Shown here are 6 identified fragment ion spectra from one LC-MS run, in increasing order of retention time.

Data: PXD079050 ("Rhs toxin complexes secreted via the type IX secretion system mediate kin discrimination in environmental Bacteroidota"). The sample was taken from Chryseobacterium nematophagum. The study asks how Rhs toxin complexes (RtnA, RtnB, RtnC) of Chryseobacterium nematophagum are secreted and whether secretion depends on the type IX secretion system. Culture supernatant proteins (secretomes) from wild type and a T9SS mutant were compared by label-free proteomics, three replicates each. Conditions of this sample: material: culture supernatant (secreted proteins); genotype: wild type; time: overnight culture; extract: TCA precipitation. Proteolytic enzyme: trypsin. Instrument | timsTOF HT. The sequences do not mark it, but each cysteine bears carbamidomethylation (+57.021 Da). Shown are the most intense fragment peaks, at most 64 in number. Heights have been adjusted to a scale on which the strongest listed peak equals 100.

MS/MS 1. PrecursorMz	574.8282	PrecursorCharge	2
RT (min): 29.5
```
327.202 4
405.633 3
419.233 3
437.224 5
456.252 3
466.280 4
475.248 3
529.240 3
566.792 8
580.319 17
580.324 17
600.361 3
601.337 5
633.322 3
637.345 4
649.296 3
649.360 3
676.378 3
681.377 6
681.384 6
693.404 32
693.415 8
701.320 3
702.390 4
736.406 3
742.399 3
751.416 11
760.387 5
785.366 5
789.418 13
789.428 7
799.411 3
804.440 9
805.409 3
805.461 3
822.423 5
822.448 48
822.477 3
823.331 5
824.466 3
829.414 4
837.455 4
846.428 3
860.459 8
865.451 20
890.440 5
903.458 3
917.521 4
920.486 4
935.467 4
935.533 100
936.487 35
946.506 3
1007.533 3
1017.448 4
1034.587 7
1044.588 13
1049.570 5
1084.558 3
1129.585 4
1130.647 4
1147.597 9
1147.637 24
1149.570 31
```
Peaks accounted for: y3 466.280, y4 580.319, y5 693.404, y6 822.448, y7 935.533, y8 1034.587, b3 327.202, b4 456.252, b7 846.428, y5-NH3 676.378, y6-H2O 804.440, y6-NH3 805.409, y7-H2O 917.521, b7-NH3 829.414
Sequences that fit: {"NVLEINYKR": "confident, 99%"}
Apparently also in the isolation window: AAFASTLQNAR (2+, m/z 575.31): y5 601.337, y6 702.390, y7 789.418, y8 860.459, y9 1007.533

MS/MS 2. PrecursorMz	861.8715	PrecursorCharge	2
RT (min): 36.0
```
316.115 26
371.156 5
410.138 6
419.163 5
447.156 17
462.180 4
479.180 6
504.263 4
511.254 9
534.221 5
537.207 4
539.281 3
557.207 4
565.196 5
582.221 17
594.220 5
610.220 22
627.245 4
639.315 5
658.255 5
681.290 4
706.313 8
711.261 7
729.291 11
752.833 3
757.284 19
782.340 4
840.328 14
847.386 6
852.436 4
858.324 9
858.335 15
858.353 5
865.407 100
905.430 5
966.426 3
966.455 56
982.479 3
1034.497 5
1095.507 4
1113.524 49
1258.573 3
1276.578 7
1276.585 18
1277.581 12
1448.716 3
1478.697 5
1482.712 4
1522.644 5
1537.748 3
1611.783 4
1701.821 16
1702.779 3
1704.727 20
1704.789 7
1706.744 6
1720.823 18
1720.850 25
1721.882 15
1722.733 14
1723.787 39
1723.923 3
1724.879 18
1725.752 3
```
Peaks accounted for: y5 511.254, y6 639.315, y8 865.407, y9 966.455, y10 1113.524, y11 1276.585, y13 1522.644, b3 316.115, b4 447.156, b5 610.220, b6 757.284, b7 858.335, y10-H2O 1095.507, y11-H2O 1258.573, y13-H2O 2+ 752.833, b7-H2O 840.328, a4 419.163, a5 582.221, a6 729.291, p 1722.733, DMY internal 410.138, DMYF internal 557.207, y11 13C 1277.581
Sequences that fit: {"AEDMYFTPEQYGGSK": "confident, 99%"}

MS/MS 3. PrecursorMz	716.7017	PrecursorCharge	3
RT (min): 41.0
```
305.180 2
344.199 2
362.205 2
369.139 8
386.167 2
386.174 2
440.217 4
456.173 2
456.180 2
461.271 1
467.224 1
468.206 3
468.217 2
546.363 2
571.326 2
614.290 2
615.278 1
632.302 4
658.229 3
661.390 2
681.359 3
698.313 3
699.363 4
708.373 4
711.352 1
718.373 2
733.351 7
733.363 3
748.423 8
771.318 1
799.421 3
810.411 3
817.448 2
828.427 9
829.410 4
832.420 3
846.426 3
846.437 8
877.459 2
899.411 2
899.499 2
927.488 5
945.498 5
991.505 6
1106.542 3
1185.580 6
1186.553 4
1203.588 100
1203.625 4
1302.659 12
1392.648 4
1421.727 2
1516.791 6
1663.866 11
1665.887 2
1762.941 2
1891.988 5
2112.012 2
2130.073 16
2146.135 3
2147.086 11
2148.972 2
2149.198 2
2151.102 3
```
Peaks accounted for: y3 305.180, y5 546.363, y6 661.390, y7 748.423, y8 877.459, y9 991.505, y10 1106.542, y11 1203.588, y12 1302.659, y13 2+ 708.373, y14 1516.791, y15 1663.866, y15 2+ 832.420, y16 1762.941, b3 386.167, b5 632.302, b6 733.351, b7 846.437, b8 945.498, y11-H2O 1185.580, y11-NH3 1186.553, y13-H2O 2+ 699.363, b3-NH3 369.139, b4-H2O 467.224, b4-NH3 468.206, b5-H2O 614.290, b5-NH3 615.278, b7-H2O 828.427, b7-NH3 829.410, b8-H2O 927.488, FTL-H2O internal 344.199, FTL internal 362.205, PDNE internal 456.173, PDNESD internal 658.229
Sequences that fit: {"QEQVFTLVPDNESDLKTGK": "confident, 99%"}

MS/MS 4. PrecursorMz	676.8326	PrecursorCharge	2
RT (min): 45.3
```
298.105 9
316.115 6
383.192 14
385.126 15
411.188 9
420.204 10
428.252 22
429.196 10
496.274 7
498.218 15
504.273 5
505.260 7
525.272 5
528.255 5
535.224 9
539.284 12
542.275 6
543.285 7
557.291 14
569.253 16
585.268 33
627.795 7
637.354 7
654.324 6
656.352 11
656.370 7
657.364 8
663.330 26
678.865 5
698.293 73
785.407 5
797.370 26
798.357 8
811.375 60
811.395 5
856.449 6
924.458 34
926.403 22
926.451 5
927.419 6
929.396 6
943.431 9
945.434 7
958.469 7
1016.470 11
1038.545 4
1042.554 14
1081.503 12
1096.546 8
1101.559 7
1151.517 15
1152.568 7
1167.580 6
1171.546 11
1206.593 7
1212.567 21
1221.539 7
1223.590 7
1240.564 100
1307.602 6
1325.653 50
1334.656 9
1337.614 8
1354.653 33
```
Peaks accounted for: y4 420.204, y5 535.224, y6 698.293, y7 811.375, y8 924.458, y10 1152.568, y11 1223.590, b3 316.115, b4 429.196, b5 542.275, y11-NH3 1206.593, b3-H2O 298.105, b4-H2O 411.188, b6-H2O 637.354
Sequences that fit: {"EADIILYDMGGR": "confident, 99%"}

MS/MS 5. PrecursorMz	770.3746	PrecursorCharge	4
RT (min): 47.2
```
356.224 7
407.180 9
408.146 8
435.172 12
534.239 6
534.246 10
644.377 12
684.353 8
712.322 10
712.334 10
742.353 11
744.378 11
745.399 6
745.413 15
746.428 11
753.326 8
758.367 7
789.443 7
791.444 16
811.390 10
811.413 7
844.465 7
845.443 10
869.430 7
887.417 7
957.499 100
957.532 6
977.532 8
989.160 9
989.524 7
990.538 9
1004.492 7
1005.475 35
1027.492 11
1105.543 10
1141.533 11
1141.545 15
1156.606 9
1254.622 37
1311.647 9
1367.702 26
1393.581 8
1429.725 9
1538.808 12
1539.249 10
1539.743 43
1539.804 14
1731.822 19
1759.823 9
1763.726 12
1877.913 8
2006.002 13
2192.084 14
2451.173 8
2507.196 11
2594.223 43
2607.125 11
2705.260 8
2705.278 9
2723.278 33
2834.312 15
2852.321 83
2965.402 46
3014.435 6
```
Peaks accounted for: y6 745.413, y8 957.499, y13 2+ 744.378, y16 1877.913, y17 2006.002, y18 2192.084, y21 2507.196, y22 2594.223, y23 2723.278, y24 2852.321, y25 2965.402, b3 356.224, b7 758.367, y23-H2O 2705.260, y24-H2O 2834.312, p 2+ 1539.743
Sequences that fit: {"ILEESGEEWKFNEGCLSIPDVREDVK": "fairly confident, 90%"}

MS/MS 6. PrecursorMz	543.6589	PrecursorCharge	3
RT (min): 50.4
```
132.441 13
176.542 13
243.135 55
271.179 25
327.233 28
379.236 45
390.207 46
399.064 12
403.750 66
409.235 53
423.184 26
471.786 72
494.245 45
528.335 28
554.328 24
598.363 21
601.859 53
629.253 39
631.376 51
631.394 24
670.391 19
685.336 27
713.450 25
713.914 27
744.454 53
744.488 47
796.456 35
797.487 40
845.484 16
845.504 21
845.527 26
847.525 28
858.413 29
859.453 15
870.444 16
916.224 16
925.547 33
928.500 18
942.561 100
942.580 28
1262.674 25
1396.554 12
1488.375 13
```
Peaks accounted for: y6 631.376, y7 744.454, y8 845.504, y9 942.561, y9 2+ 471.786, y10 2+ 528.335, y11 2+ 601.859, y9-NH3 925.547, y13-H2O 2+ 713.914, PTLGGK internal 554.328
Sequences that fit: {"AIEIFLPTLGGKLEK": "fairly confident, 90%"}